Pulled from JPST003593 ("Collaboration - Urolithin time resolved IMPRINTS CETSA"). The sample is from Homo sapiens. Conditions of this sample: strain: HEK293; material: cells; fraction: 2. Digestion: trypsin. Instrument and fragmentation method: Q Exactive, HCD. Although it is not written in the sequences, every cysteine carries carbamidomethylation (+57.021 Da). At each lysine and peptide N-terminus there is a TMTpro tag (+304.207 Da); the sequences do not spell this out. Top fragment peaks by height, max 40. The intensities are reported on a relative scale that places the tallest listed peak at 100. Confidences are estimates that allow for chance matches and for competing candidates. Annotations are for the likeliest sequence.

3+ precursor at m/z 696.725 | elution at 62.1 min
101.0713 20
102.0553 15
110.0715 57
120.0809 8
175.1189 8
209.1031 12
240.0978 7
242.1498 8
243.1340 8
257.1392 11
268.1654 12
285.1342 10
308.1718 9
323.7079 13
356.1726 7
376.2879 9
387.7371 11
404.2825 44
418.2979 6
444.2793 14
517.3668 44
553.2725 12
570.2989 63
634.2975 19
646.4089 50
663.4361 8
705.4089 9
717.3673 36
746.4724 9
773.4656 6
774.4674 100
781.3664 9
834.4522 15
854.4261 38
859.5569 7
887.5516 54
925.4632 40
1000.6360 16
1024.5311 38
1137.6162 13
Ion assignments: y1+ (175.1189); y5+ (634.2975); y6+ (781.3664); b1+ (404.2825); b2+ (517.3668); b3+ (646.4089); b4+ (774.4674); b5+ (887.5516); b6+ (1000.6360); y5-CH4SO+ (570.2989); y6-CH4SO+ (717.3673); y7-CH4SO+ (854.4261); y8-CH4SO+ (925.4632); y9-CH4SO+ (1024.5311); y10-CH4SO+ (1137.6162); a1+ (376.2879); a4+ (746.4724); a5+ (859.5569); int(AH) (209.1031); int(QL) (242.1498); int(LE) (243.1340); int(HF-CO) (257.1392); int(HF) (285.1342); int(VAH) (308.1718); int(AHF) (356.1726); Imm-Q (101.0713); Imm-E (102.0553); Imm-H (110.0715); Imm-F (120.0809)
Peptide: VLEQLIVAHFPM(ox)QSR [firm, 99%]
Modifications: oxidation on M12 | Elemental formula: C88[13C]7H155N23[15N]2O25S | Matched intensity: 87% | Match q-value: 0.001 | Source protein: DNA-dependent protein kinase catalytic subunit (PRKDC, P78527) | Location: 1713-1727 | Protein's organism: Homo sapiens | Neutral mass: 2087.153 Da | Residues the ladder does not order: V7-H9, P11-S14